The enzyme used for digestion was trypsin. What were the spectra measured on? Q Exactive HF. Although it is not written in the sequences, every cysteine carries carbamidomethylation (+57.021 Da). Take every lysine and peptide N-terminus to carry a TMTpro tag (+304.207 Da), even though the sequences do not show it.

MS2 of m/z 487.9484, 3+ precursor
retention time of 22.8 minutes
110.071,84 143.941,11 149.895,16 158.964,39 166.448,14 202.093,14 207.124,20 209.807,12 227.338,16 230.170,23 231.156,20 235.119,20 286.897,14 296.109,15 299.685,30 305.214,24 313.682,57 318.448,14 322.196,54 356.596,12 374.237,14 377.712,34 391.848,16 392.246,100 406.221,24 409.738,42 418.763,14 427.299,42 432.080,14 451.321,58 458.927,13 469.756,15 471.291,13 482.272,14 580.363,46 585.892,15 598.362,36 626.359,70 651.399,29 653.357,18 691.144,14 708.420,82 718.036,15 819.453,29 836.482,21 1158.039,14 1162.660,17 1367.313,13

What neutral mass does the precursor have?
Applying (m/z − 1.00728) × 3 yields 1460.823 Da.

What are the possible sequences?
SPHQGAEK (99%)

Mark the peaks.
mz,ion
392.246,b1
110.071,imm. H
708.420,y4
626.359,b3
451.321,y1
313.682,b3^2
580.363,y2
409.738,y5-H2O^2
598.362,a3
377.712,b4^2
819.453,y5-NH3
651.399,y3
305.214,tag ion
406.221,b5^2
836.482,y5
207.124,int. PH-CO
235.119,int. PH
482.272,precursor-NH3^3
471.291,b2-H2O

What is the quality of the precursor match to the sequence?
The computed m/z is 487.9484; the error is therefore +0.1 ppm.

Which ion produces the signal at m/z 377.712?
You are looking at b4^2 at m/z 377.712, which corresponds to the first 4 residues (SPHQ), charge 2+.

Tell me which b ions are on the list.
b1, b3, b4 and b5.